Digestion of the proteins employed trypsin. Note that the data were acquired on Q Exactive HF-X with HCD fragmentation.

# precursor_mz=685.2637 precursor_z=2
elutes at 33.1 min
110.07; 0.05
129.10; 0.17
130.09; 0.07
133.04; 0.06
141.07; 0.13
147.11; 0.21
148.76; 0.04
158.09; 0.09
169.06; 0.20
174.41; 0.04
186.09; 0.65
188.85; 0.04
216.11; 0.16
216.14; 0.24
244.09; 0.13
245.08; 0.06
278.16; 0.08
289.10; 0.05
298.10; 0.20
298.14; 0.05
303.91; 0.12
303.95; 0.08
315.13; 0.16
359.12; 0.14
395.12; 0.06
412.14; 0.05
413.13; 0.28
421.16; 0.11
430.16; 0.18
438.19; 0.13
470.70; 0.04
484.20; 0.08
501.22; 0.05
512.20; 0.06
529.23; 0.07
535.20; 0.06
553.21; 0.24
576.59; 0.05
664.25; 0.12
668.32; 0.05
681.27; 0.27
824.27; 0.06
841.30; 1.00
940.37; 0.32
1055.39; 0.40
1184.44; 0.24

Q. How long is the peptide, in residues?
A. It has 11 residues.

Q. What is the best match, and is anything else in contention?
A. ANEDVC[+57.0215]QDC[+57.0215]MK
Match confidence: almost certain
Next best: none in contention

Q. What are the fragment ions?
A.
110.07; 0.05 none
129.10; 0.17 y(1)-H2O
130.09; 0.07 y(1)-NH3
133.04; 0.06 imm(C(cam))
141.07; 0.13 none
147.11; 0.21 y(1)
148.76; 0.04 none
158.09; 0.09 a(2)
169.06; 0.20 b(2)-NH3
174.41; 0.04 none
186.09; 0.65 b(2)
188.85; 0.04 none
216.11; 0.16 none
216.14; 0.24 none
244.09; 0.13 NE internal
245.08; 0.06 ED internal
278.16; 0.08 y(2)
289.10; 0.05 C[+57.0215]Q internal
298.10; 0.20 b(3)-NH3
298.14; 0.05 none
303.91; 0.12 none
303.95; 0.08 none
315.13; 0.16 b(3)
359.12; 0.14 NED internal
395.12; 0.06 none
412.14; 0.05 b(4)-H2O
413.13; 0.28 b(4)-NH3
421.16; 0.11 y(6)^2
430.16; 0.18 b(4)
438.19; 0.13 y(3)
470.70; 0.04 none
484.20; 0.08 none
501.22; 0.05 none
512.20; 0.06 b(5)-NH3
529.23; 0.07 b(5)
535.20; 0.06 y(4)-H2O
553.21; 0.24 y(4)
576.59; 0.05 none
664.25; 0.12 y(5)-NH3
668.32; 0.05 none
681.27; 0.27 y(5)
824.27; 0.06 y(6)-NH3
841.30; 1.00 y(6)
940.37; 0.32 y(7)
1055.39; 0.40 y(8)
1184.44; 0.24 y(9)

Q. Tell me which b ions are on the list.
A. b2, b3, b4 and b5.

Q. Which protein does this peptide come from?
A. Prosaposin (Psap, Q61207), residues 192 to 202.

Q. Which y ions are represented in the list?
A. y1, y2, y3, y4, y5, y6, y7, y8 and y9.

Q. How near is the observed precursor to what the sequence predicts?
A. m/z calculated: 685.2627. Resulting error: +1.5 ppm.